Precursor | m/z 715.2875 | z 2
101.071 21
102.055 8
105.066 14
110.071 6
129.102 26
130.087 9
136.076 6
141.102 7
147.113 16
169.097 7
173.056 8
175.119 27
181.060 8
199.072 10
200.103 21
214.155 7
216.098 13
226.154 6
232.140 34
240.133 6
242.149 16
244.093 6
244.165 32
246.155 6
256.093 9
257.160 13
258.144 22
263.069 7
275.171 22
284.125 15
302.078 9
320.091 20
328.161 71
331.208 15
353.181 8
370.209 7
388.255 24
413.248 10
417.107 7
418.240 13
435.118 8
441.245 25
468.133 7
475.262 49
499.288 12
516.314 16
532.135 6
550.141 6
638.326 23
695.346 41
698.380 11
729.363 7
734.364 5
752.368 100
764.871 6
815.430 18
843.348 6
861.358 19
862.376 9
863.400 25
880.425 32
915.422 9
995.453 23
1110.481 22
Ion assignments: 175.12 -> y1 +R | 232.14 -> y2 +G | 331.21 -> y3 +V | 418.24 -> y4 +S | 475.26 -> y5 +G | 638.33 -> y6 +Y | 695.35 -> y7 +G | 752.37 -> y8 +G | 880.43 -> y9 +Q | 995.45 -> y10 +N(+0.98) | 1110.48 -> y11 +D | 173.06 -> b2 +DG | 320.09 -> b3 +M(+15.99) | 435.12 -> b4 +D | 550.14 -> b5 +N(+0.98) | 734.36 -> y8-H2O | 863.40 -> y9-NH3 | 256.09 -> b3-CH4SO | 302.08 -> b3-H2O | 417.11 -> b4-H2O | 532.14 -> b5-H2O | 216.10 -> int. N(+0.98)Q-CO | 244.09 -> int. N(+0.98)Q | 263.07 -> int. M(+15.99)D | 101.07 -> imm(Q) | 136.08 -> imm(Y)
Top hit: DGM(+15.99)DN(+0.98)QGGYGSVGR - 0.99
Mods: oxidation on M3 and deamidation on N5
Backbone bonds with an ion: 12 of 13
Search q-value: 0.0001

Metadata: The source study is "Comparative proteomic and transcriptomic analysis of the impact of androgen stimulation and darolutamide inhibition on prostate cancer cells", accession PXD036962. The sample is from Homo sapiens. Recorded for this sample: strain: VCaP; material: prostate cancer cell line. The peptides result from digestion with trypsin. The spectra come from Q Exactive Plus, and fragmentation was by HCD.